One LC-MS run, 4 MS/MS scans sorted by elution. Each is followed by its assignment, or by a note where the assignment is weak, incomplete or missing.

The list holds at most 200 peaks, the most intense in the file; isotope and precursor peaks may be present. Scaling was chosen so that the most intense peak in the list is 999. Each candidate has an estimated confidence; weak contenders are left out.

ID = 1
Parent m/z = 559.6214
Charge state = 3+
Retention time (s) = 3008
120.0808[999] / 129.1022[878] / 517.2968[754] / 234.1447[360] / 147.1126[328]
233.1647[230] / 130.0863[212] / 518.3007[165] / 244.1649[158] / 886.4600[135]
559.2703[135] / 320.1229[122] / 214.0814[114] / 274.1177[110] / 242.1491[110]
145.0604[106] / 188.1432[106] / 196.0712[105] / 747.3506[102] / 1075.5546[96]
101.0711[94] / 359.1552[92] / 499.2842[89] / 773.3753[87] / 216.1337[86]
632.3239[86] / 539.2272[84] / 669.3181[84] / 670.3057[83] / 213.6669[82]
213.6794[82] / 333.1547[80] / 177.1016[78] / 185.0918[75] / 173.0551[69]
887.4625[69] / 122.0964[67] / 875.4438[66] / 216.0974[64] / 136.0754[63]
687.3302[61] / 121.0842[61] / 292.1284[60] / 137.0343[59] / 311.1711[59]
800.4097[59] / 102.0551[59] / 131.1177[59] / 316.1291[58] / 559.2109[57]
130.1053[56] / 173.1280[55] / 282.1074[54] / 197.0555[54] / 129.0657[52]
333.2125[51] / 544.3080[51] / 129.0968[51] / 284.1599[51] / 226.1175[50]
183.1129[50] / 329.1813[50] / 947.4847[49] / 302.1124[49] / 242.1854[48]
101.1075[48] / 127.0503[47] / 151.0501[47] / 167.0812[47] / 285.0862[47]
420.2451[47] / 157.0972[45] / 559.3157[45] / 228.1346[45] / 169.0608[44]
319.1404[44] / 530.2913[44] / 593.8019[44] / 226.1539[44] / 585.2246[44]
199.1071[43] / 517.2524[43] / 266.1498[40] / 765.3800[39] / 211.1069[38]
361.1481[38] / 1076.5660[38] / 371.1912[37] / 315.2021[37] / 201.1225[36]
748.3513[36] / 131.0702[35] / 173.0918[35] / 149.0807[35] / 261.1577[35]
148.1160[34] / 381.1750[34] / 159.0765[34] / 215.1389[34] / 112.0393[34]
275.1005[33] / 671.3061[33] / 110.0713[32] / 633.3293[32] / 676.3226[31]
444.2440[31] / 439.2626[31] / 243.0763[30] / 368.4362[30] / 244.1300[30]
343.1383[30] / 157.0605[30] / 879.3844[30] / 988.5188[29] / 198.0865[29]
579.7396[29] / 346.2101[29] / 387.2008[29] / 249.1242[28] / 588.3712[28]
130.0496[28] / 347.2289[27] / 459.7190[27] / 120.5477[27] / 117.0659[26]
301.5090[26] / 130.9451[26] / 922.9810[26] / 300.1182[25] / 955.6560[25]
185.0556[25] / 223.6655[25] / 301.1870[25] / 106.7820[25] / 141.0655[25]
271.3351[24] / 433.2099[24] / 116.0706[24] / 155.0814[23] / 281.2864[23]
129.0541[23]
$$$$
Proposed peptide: [Acetyl]-NGFIQSLKDDPSVSK (confidence 0.85) / other (confidence 0.15)
Annotated peaks:
147.1126,y1
234.1447,y2
333.2125,y3
420.2451,y4
517.2968,y5
632.3239,y6
747.3506,y7
875.4438,y8
1075.5546,y10
157.0605,b1
214.0814,b2
361.1481,b3
129.1022,y1-H2O
130.0863,y1-NH3
216.1337,y2-H2O
315.2021,y3-H2O
499.2842,y5-H2O
593.8019,y11-NH3^2+
196.0712,b2-H2O
197.0555,b2-NH3
343.1383,b3-H2O
129.0657,a1
333.1547,a3
157.0972,int(PS-CO)
167.0812,int(PS-H2O)
173.1280,int(SL-CO)
183.1129,int(SL-H2O)
185.0918,int(PS)
198.0865,int(QS-H2O)
201.1225,int(SL)
216.0974,int(QS)
233.1647,int(FI-CO)
242.1491,int(IQ)
242.1854,int(LK)
244.1300,int(KD)
261.1577,int(FI)
266.1498,int(PSV-H2O)
282.1074,int(DPS-H2O)
284.1599,int(PSV)
300.1182,int(DPS)
311.1711,int(IQS-H2O)
329.1813,int(IQS)
359.1552,int(KDD)
371.1912,int(PSVS)
444.2440,int(SLKD)
101.0711,Q immonium
101.1075,K immonium
120.0808,F immonium
121.0842,F immonium isotope
130.1053,y1-H2O isotope
148.1160,y1 isotope
518.3007,y5 isotope
633.3293,y6 isotope
748.3513,y7 isotope
1076.5660,y10 isotope

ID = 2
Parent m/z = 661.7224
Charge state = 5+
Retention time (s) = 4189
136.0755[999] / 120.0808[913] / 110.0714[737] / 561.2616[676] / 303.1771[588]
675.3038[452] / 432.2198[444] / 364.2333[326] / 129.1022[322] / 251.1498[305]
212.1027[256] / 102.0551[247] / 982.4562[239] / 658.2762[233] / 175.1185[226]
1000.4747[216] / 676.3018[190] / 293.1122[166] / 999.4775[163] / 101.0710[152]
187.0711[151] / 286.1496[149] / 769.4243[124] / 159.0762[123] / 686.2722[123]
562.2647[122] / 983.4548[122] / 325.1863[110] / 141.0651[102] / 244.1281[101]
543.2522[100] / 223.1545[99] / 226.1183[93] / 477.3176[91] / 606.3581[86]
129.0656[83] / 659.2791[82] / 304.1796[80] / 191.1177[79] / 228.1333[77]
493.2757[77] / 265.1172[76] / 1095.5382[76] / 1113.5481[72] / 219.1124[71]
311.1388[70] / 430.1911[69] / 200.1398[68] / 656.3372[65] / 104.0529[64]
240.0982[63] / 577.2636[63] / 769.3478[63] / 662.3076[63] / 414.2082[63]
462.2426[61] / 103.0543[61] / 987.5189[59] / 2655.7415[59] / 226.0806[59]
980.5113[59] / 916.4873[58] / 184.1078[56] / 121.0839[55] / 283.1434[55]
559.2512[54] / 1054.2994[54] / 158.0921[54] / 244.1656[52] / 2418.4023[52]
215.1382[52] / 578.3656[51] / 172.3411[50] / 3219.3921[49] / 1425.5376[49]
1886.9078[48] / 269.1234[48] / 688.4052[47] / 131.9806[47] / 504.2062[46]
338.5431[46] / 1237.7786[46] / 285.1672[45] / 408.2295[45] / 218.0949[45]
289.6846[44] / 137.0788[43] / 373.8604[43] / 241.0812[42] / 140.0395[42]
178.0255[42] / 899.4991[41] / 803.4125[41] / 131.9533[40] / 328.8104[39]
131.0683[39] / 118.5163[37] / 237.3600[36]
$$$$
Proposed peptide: ADN[Deamidated]KFNKEQQN[Deamidated]AFYEILHLPNLNEEQR (confidence 0.30) / ADN[Deamidated]KFNKEQQNAFYEILHLPN[Deamidated]LNEEQR (confidence 0.25) / ADN[Deamidated]KFNKEQQ[Deamidated]NAFYEILHLPNLNEEQR (confidence 0.10) / ADN[Deamidated]KFN[Deamidated]KEQQNAFYEILHLPNLNEEQR (confidence 0.10) / other (confidence 0.25)
Annotated peaks under the best match:
175.1185,y1
303.1771,y2
432.2198,y3
561.2616,y4
675.3038,y5
999.4775,y8
187.0711,b2
430.1911,b4
577.2636,b5
769.3478,b13^2+
158.0921,y1-NH3
285.1672,y2-H2O
286.1496,y2-NH3
414.2082,y3-H2O
543.2522,y4-H2O
658.2762,y5-NH3
982.4562,y8-NH3
1095.5382,y9-NH3
559.2512,b5-H2O
159.0762,a2
184.1078,int(PN-CO)
191.1177,int(AF-CO)
200.1398,int(NL-CO)
212.1027,int(PN)
219.1124,int(AF)
223.1545,int(LH-CO)
228.1333,int(NL)
244.1281,int(N[Deamidated]K)
251.1498,int(LH)
265.1172,int(YE-CO)
283.1434,int(FY-CO)
293.1122,int(YE)
311.1388,int(FY)
325.1863,int(LPN)
364.2333,int(ILH)
462.2426,int(HLPN)
477.3176,int(ILHL)
493.2757,int(EILH)
101.0710,Q immonium
102.0551,E immonium
110.0714,H immonium
120.0808,F immonium
136.0755,Y immonium
121.0839,F immonium isotope
137.0788,Y immonium isotope
304.1796,y2 isotope
562.2647,y4 isotope
659.2791,y5-NH3 isotope
676.3018,y5 isotope
983.4548,y8-NH3 isotope

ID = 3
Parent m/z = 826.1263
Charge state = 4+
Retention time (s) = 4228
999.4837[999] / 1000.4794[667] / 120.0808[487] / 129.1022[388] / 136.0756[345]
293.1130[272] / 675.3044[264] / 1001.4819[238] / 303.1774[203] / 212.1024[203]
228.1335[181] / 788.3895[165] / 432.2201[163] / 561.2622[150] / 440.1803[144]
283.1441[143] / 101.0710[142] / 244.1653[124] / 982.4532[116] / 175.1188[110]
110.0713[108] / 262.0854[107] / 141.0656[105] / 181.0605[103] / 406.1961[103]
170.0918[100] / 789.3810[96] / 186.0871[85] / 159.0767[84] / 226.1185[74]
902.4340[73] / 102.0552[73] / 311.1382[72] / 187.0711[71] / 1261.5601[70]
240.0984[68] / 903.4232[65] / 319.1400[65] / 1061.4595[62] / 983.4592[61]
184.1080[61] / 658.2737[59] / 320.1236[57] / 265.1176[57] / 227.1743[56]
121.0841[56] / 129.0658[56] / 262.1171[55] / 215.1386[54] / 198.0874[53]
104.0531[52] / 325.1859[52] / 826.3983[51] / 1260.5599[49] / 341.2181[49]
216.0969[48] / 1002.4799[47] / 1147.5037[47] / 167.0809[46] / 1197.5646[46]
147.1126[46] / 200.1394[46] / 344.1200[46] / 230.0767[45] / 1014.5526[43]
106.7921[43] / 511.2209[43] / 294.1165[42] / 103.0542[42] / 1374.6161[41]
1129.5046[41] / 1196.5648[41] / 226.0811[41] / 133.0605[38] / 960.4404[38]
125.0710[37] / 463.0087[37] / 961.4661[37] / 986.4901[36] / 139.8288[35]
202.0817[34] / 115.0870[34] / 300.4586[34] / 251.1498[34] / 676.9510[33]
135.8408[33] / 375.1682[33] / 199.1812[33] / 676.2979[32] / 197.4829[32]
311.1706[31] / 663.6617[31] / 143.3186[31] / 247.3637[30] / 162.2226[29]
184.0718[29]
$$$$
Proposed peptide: ADNNFNKEQQNAFYEILN[Deamidated]M[Oxidation]PNLNEEQR at M+1 (confidence 0.50) / ADNNFNKEQQ[Deamidated]NAFYEILNM[Oxidation]PNLNEEQR at M+1 (confidence 0.15) / ADNNFNKEQQN[Deamidated]AFYEILN[Deamidated]M[Oxidation]PNLNEEQR (confidence 0.10) / other (confidence 0.25)
Annotated peaks under the best match:
175.1188,y1
303.1774,y2
432.2201,y3
561.2622,y4
675.3044,y5
788.3895,y6
902.4340,y7
999.4837,y8
187.0711,b2
1061.4595,b9
658.2737,y5-NH3
982.4532,y8-NH3
159.0767,a2
184.1080,int(PN-CO)
186.0871,int(NA)
199.1812,int(IL-CO)
200.1394,int(NL-CO)
202.0817,int(DN-CO)
212.1024,int(PN)
227.1743,int(IL)
228.1335,int(NL)
230.0767,int(DN)
262.1171,int(NF)
265.1176,int(YE-CO)
283.1441,int(FY-CO)
293.1130,int(YE)
311.1382,int(FY)
325.1859,int(PNL)
344.1200,int(DNN)
406.1961,int(YEI)
440.1803,int(FYE)
511.2209,int(AFYE)
101.0710,Q immonium
102.0552,E immonium
104.0531,M immonium
120.0808,F immonium
136.0756,Y immonium
121.0841,F immonium isotope
294.1165,int(YE) isotope
983.4592,y8-NH3 isotope
1000.4794,y8 isotope
1001.4819,y8 2nd isotope
1002.4799,y8 3rd isotope

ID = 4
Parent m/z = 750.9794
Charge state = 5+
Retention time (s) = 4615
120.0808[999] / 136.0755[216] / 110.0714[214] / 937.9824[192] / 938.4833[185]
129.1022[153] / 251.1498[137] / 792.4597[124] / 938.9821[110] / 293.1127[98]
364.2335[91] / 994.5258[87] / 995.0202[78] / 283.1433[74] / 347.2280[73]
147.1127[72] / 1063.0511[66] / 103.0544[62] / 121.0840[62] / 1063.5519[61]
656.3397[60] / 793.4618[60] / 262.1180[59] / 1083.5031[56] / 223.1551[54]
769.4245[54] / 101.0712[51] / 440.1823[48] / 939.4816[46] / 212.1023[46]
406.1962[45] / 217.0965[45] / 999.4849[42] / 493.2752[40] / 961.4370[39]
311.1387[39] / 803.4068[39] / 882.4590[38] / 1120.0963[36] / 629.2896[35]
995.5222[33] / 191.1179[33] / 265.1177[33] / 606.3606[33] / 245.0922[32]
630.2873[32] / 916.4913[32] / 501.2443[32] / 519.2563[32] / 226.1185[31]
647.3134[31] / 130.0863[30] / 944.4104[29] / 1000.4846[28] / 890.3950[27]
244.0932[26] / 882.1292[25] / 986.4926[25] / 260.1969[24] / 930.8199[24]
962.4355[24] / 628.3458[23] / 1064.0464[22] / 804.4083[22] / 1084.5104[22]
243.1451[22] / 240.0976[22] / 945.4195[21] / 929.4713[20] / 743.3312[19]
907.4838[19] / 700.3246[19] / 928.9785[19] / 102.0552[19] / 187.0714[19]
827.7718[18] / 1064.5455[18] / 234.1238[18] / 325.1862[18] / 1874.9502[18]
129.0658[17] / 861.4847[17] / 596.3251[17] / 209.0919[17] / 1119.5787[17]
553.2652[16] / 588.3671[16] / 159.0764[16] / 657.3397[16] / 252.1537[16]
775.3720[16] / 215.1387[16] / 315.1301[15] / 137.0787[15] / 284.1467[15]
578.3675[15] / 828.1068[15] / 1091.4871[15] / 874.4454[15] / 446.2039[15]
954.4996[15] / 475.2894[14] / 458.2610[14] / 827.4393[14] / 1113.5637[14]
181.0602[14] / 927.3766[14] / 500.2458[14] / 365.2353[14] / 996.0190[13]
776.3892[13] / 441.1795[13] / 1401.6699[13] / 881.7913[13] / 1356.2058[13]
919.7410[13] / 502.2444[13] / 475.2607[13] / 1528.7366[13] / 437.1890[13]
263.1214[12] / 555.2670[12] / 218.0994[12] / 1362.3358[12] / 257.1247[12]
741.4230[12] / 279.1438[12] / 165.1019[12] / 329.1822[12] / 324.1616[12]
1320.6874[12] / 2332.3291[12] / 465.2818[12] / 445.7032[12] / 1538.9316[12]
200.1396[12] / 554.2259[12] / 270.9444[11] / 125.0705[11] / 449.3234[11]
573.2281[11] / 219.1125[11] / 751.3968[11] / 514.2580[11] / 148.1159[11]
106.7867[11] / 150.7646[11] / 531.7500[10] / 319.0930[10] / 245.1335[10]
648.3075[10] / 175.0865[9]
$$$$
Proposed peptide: FNKEQQN[Deamidated]AFYEILHLPNLTEEQRN[Deamidated]GFIQSLK (confidence 0.90)
Annotated peaks:
147.1127,y1
260.1969,y2
347.2280,y3
475.2894,y4
588.3671,y5
792.4597,y7
907.4838,y8
596.3251,y10^2+
1320.6874,y11
1874.9502,y16
937.9824,y16^2+
994.5258,y17^2+
1063.0511,y18^2+
827.4393,y21^3+
881.7913,y22^3+
930.8199,y23^3+
954.4996,y24^3+
262.1180,b2
519.2563,b4
647.3134,b5
324.1616,b5^2+
775.3720,b6
890.3950,b7
445.7032,b7^2+
961.4370,b8
129.1022,y1-H2O
130.0863,y1-NH3
458.2610,y4-NH3
928.9785,y16-H2O^2+
245.0922,b2-NH3
501.2443,b4-H2O
437.1890,b7-NH3^2+
944.4104,b8-NH3
1091.4871,b9-NH3
234.1238,a2
159.0764,int(N[Deamidated]A-CO)
187.0714,int(N[Deamidated]A)
191.1179,int(AF-CO)
212.1023,int(PN)
215.1387,int(LT)
219.1125,int(AF)
223.1551,int(LH-CO)
243.1451,int(NK)
244.0932,int(QN[Deamidated])
251.1498,int(LH)
257.1247,int(QQ)
265.1177,int(YE-CO)
283.1433,int(FY-CO)
293.1127,int(YE)
311.1387,int(FY)
315.1301,int(QN[Deamidated]A)
325.1862,int(LPN)
329.1822,int(NLT)
364.2335,int(ILH)
406.1962,int(YEI)
440.1823,int(FYE)
493.2752,int(EILH)
500.2458,int(NKEQ)
514.2580,int(KEQQ)
553.2652,int(FYEI)
101.0712,Q immonium
102.0552,E immonium
110.0714,H immonium
120.0808,F immonium
136.0755,Y immonium
121.0840,F immonium isotope
137.0787,Y immonium isotope
148.1159,y1 isotope
252.1537,int(LH) isotope
263.1214,b2 isotope
284.1467,int(FY-CO) isotope
365.2353,int(ILH) isotope
502.2444,b4-H2O isotope
793.4618,y7 isotope
827.7718,y21^3+ isotope
828.1068,y21^3+ 2nd isotope
882.1292,y22^3+ isotope
882.4590,y22^3+ 2nd isotope
938.4833,y16^2+ isotope
938.9821,y16^2+ 2nd isotope
939.4816,y16^2+ 3rd isotope
945.4195,b8-NH3 isotope
962.4355,b8 isotope
995.0202,y17^2+ isotope
995.5222,y17^2+ 2nd isotope
996.0190,y17^2+ 3rd isotope
1063.5519,y18^2+ isotope
1064.0464,y18^2+ 2nd isotope
1064.5455,y18^2+ 3rd isotope

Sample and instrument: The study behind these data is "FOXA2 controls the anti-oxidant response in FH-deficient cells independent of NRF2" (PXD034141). Sample origin: Mus musculus. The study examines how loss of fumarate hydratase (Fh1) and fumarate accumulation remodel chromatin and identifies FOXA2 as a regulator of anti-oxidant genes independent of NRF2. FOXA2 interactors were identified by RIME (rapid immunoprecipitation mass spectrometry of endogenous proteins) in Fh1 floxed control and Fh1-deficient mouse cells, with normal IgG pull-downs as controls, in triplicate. The sample: strain: Fh1fl/fl cell line; material: cells; genotype: wild type (Fh1 floxed); treatment: normal IgG pull-down; time: 48 hours culture; extract: RIME immunoprecipitation, on-bead tryptic digest. Digestion was done with trypsin. MS2 spectra: HCD, acquired on Q Exactive HF.